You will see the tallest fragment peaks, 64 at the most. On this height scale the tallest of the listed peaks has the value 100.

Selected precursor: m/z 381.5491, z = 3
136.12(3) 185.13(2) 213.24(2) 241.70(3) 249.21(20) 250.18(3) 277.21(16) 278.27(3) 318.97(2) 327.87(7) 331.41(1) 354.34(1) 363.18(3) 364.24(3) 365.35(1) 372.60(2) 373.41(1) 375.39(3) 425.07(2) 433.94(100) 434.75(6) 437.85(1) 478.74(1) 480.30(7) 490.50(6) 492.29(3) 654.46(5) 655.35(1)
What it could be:
1. YIVLGDGHIR | firm, 99%
Error: +0.9 ppm
Matched intensity: 78%
Backbone bonds with an ion: 4 of 9
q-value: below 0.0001
Observed mass: 1141.625 Da
Peak labels: y(4)^2 (241.70) | y(6) (654.46) | y(6)^2 (327.87) | y(8)^2 (433.94) | y(9)^2 (490.50) | b(2) (277.21) | y(7)-H2O^2 (375.39) | a(2) (249.21) | y(6) M+1 (655.35)

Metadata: Organisms in this study: Bathymodiolus thermophilus and Bathymodiolus azoricus. Recorded for this sample: material: gill tissue. For digestion, trypsin was used. Low-resolution MS/MS; allow 0.5 m/z on fragment masses.